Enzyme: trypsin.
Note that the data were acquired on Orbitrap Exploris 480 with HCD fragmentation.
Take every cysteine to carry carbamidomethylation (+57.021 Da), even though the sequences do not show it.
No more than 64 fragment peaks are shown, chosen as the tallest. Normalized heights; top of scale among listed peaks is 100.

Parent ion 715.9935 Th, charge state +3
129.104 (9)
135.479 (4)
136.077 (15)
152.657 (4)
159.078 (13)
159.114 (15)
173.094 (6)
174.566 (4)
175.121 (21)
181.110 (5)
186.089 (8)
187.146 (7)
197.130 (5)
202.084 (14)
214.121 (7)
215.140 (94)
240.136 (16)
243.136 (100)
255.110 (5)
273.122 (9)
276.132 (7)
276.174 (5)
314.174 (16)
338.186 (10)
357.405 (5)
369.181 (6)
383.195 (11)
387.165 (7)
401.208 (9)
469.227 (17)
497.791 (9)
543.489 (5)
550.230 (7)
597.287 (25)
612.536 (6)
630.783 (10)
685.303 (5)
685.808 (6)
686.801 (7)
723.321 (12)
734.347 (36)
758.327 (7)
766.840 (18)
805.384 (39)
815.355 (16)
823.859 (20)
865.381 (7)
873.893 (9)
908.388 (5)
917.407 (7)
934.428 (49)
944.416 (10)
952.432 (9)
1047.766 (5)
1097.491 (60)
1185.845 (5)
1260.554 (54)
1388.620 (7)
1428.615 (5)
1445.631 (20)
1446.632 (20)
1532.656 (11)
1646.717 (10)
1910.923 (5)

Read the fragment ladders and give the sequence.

The precursor ion at m/z 715.9935 carries charge 3+, so its neutral mass is 2144.959 Da.

y fragments, read from the C-terminus, starting with one water and one proton (19.018):
y1 175.121: +156.103 = R
y2 338.186: +163.065 = Y
y3 469.227: +131.041 = M
y4 597.287: +128.060 = Q
y5 734.347: +137.060 = H
y6 805.384: +71.037 = A
y7 934.428: +129.044 = E
y8 1097.491: +163.063 = Y
y9 1260.554: +163.063 = Y
y10 1388.620: +128.066 = Q
y11 1445.631: +57.011 = G
y13 1646.717: +201.086 = a gap, perhaps N + S
Final y -> MH+: 499.25 = a gap (residues unknown)

b ions in order from the N-terminus, measured from a proton (1.007):
b2 243.136: +242.129 = a gap, perhaps E + L/I, or K + N
b3 314.174: +71.038 = A
b4 401.208: +87.034 = S

Given the precursor mass, the b ion at 401.208 and the y ion at 1646.717 break bonds that are 99.05 apart: V

From these steps alone: [242.129]ASV[201.086]GQYYEAHQMYR.

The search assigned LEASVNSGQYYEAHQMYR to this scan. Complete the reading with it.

- LE: calculated 242.127, observed 242.129
- NS: calculated 201.075, observed 201.086
The peptide's calculated mass is 2144.959 Da.

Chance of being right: 99%
Marked peaks: 136.077 = immonium Y, 159.078 = int. AS, 175.121 = y1, 186.089 = int. GQ, 202.084 = int. NS, 214.121 = int. VN, 215.140 = a2, 243.136 = b2, 255.110 = int. SGQ-H2O, 273.122 = int. SGQ, 314.174 = b3, 338.186 = y2, 383.195 = b4-H2O, 387.165 = int. NSGQ, 401.208 = b4, 469.227 = y3, 597.287 = y4, 630.783 = y9 2+, 685.808 = y10-H2O 2+, 723.321 = y11 2+, 734.347 = y5, 758.327 = y12-NH3 2+, 766.840 = y12 2+, 805.384 = y6, 815.355 = y13-NH3 2+, 823.859 = y13 2+, 917.407 = y7-NH3, 934.428 = y7, 952.432 = y16 2+, 1097.491 = y8, 1260.554 = y9, 1388.620 = y10, 1428.615 = y11-NH3, 1445.631 = y11, 1446.632 = y11 isotope, 1646.717 = y13